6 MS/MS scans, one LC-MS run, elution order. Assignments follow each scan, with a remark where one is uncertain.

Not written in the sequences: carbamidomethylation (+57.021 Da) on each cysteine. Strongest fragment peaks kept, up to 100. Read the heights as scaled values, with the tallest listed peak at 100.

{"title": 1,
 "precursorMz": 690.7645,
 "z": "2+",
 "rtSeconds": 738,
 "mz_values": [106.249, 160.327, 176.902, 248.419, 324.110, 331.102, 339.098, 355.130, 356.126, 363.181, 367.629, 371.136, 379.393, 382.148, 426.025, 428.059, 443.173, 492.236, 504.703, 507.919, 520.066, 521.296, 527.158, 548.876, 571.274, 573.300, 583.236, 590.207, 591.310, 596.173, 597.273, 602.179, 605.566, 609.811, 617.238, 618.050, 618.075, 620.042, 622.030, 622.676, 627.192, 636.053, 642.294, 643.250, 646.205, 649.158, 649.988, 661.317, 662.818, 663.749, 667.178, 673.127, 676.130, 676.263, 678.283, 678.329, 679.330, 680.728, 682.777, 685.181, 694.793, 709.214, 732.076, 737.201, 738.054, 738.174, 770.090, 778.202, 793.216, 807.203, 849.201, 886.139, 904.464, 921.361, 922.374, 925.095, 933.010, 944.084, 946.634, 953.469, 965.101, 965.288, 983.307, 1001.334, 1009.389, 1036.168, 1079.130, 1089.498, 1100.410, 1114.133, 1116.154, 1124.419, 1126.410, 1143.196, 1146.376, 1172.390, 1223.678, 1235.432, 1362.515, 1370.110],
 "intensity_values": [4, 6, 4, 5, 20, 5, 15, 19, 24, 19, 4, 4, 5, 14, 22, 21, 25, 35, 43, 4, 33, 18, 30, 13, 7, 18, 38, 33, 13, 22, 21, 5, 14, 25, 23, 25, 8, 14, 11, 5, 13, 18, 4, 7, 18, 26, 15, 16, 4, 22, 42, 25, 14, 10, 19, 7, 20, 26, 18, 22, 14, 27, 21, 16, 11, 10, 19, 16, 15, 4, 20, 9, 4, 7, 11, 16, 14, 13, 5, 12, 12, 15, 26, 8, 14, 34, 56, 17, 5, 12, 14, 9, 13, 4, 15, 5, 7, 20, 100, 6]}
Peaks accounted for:
- 363.181: y_3 +SEK
- 492.236: y_4 +E
- 591.310: y_5 +V
- 678.329: y_6 +S
- 921.361: y_7 +Y(ph)
- 504.703: y_8++ +S
- 661.317: y_6-NH3
- 617.238: y_10-H2O++
- 355.130: b_3-H2O
- 685.181: b_5-H2O
ID: EQDSY(ph)SVESEK
Probability: 0.85
Close rivals: -
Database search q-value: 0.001 | Source protein: Histone acetyltransferase KAT6A (KAT6A, Q92794) | Location: 823-833

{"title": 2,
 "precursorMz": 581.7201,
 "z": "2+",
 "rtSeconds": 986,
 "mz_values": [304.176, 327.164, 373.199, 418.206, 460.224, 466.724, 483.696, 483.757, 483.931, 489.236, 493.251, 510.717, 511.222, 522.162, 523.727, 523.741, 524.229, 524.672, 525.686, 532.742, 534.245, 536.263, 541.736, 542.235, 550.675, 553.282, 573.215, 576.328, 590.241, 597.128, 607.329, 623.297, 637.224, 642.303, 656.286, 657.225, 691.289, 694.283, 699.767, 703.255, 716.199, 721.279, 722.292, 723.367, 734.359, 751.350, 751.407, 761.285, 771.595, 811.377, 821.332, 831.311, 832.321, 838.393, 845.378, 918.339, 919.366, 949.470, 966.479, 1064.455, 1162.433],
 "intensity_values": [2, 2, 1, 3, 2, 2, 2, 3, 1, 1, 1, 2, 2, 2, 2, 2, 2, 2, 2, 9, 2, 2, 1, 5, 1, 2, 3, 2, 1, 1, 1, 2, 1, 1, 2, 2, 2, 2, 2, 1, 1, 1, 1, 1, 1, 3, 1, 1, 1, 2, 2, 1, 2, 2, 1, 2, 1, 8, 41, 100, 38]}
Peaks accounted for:
- 304.176: b_2 +RF
- 721.279: b_5 +S(ph)YS
- 761.285: y_6-H3PO4
- 373.199: b_3-H3PO4
- 536.263: b_4-H3PO4
- 623.297: b_5-H3PO4
- 703.255: b_5-H2O
- 751.350: b_6-H3PO4
- 831.311: b_6-H2O
- 918.339: b_7-H3PO4
- 573.215: prec-NH3++
- 1162.433: prec
ID: RFS(ph)YSQS(ph)K
Probability: 0.85
Close rivals: -
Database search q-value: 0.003 | Source protein: Serine/arginine-rich splicing factor 12 (SRSF12, Q8WXF0) | Location: 144-151

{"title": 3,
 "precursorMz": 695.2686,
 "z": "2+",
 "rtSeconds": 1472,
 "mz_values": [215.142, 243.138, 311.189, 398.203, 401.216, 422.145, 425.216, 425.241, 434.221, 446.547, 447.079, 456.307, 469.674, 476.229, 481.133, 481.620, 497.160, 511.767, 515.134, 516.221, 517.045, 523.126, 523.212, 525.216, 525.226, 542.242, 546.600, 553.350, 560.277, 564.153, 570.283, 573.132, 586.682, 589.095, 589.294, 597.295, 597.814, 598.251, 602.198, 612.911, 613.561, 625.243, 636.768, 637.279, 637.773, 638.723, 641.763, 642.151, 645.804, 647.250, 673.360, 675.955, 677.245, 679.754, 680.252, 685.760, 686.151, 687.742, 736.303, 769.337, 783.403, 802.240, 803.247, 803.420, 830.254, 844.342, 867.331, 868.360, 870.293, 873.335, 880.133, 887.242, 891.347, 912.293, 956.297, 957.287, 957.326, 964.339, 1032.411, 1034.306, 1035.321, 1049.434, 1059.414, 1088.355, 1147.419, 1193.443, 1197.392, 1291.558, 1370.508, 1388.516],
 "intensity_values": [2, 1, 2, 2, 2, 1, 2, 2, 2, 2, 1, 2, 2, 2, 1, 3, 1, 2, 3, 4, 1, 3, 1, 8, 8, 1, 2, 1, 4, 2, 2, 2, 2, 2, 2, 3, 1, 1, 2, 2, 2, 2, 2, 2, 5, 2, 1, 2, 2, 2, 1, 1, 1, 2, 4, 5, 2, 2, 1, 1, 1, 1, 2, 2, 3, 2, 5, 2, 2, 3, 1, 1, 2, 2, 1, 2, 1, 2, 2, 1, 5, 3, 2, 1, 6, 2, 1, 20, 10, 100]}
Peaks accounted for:
- 401.216: y_3 +PER
- 867.331: y_7
- 1034.306: y_8 +S(ph)
- 1147.419: y_9 +I
- 638.723: y_10++ +E
- 243.138: b_2 +LE
- 523.212: b_4 +IS(ph)
- 769.337: y_7-H3PO4
- 1049.434: y_9-H3PO4
- 525.216: y_9-H3PO4++
- 425.241: b_4-H3PO4
- 891.347: b_8-H3PO4
- 1197.392: b_10-H2O
- 215.142: a_2
ID: LEIS(ph)PDSS(ph)PER
Probability: 0.70
Close rivals: LEIS(ph)PDS(ph)SPER, probability 0.20
The fragments leave the site open.
Source protein: Plakophilin-2 (PKP2, Q99959) | Location: 148-158

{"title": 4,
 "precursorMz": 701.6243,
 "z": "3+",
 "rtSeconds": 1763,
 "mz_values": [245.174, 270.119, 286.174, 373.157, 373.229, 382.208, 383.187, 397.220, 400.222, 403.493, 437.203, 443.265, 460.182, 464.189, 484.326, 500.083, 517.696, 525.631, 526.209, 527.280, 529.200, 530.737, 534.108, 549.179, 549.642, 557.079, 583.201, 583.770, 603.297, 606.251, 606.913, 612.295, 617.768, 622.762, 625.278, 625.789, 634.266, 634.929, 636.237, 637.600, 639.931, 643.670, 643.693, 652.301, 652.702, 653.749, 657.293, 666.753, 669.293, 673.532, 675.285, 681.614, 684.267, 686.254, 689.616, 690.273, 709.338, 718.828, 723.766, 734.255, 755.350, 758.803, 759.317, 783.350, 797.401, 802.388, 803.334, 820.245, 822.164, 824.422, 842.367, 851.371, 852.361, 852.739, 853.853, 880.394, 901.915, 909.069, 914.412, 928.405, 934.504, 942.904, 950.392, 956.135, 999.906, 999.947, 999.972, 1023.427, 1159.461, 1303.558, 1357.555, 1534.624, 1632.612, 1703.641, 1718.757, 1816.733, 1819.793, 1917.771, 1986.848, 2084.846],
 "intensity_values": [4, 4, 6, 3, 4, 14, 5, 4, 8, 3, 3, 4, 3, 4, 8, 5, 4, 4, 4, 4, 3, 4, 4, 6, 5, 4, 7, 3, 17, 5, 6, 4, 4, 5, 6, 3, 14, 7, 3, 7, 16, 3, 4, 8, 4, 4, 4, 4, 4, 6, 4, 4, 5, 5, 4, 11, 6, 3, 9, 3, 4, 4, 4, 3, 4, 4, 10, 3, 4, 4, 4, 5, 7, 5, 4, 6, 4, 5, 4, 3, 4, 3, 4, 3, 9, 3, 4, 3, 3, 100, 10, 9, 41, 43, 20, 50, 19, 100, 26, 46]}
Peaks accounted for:
- 723.766: y_12++
- 1632.612: y_13 +W
- 1703.641: y_14 +A
- 1816.733: y_15 +L
- 606.251: y_15+++
- 1917.771: y_16 +T
- 639.931: y_16+++
- 400.222: b_4
- 636.237: y_5-NH3
- 1534.624: y_13-H3PO4
- 803.334: y_14-H3PO4++
- 1718.757: y_15-H3PO4
- 1819.793: y_16-H3PO4
- 950.392: y_16-H2O++
- 382.208: b_4-H2O
- 383.187: b_4-NH3
- 842.367: b_8-NH3
- 928.405: b_9-H2O
- 286.174: internal ATL
- 460.182: internal AWDS
ID: NATLAWDSSHSS(ph)IQNS(ph)PK
Probability: 0.50
Close rivals: NATLAWDSSHS(ph)SIQNS(ph)PK, probability 0.20; NATLAWDSS(ph)HSSIQNS(ph)PK, probability 0.10
The fragments leave the site open.
Source protein: ATP-binding cassette sub-family C member 5 (ABCC5, O15440) | Location: 494-511

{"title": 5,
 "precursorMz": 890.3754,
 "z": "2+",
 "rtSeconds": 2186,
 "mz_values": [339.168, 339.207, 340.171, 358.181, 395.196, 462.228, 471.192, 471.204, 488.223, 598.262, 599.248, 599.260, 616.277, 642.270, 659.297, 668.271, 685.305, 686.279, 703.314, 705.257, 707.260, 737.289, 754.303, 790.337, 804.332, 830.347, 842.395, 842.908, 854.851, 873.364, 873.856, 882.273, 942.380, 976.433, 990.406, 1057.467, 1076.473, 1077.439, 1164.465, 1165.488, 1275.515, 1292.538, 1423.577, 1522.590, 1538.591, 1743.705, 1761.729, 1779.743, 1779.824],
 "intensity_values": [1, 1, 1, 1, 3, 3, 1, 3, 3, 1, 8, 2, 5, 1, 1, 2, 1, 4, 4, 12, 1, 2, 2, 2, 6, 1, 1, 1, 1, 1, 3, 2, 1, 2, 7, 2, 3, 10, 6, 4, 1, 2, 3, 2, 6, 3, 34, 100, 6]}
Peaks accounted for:
- 462.228: y_4
- 705.257: y_5 +Y(ph)
- 804.332: y_6 +V
- 990.406: y_7 +W
- 1077.439: y_8 +S
- 1164.465: y_9 +S
- 1292.538: y_10 +Q
- 1423.577: y_11 +M
- 1538.591: y_12 +D
- 488.223: b_4
- 616.277: b_5 +Q
- 703.314: b_6 +S
- 790.337: b_7 +S
- 976.433: b_8 +W
- 1275.515: y_10-NH3
- 339.168: b_3-H2O
- 471.192: b_4-NH3
- 598.262: b_5-H2O
- 599.248: b_5-NH3
- 685.305: b_6-H2O
- 686.279: b_6-NH3
- 1057.467: b_9-H2O
- 1779.743: prec
ID: QLDMQSSWVY(ph)ETGR
Probability: 0.99
Close rivals: -
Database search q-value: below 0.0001 | Source protein: Zinc finger CCCH domain-containing protein 14 (ZC3H14, Q6PJT7) | Location: 246-259

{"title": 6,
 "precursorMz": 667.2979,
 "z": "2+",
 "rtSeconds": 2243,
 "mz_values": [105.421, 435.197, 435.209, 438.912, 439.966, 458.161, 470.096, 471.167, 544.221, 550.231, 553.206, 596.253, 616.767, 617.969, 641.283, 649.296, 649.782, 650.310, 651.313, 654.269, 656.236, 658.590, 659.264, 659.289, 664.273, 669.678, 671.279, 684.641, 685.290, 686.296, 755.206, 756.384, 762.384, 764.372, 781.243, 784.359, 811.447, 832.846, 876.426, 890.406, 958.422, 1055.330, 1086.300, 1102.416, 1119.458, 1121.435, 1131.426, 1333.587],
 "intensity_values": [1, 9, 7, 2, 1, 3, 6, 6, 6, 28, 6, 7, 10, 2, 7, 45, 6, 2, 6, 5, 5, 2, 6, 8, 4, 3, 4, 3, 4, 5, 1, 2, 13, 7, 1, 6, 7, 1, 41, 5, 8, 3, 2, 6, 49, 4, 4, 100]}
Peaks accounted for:
- 435.197: y_3 +MER
- 550.231: y_4 +D
- 649.296: y_5 +V
- 762.384: y_6 +L
- 876.426: y_7 +N
- 1119.458: y_8 +Y(ph)
- 616.767: y_9++ +I
- 458.161: b_3 +TIY(ph)
- 685.290: b_5 +NL
- 784.359: b_6 +V
- 1102.416: y_8-NH3
- 1333.587: prec
ID: TIY(ph)NLVDMER
Probability: 0.99
Close rivals: -
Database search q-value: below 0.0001 | Source protein: Integrator complex subunit 13 (INTS13, Q9NVM9) | Location: 497-506

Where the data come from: The sample under study is from Homo sapiens. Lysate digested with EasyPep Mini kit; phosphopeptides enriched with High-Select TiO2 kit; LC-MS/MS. Experimental condition: strain: HEK293T; material: cell lysate; extract: TiO2 phosphopeptide enrichment. Proteolytic enzyme: trypsin.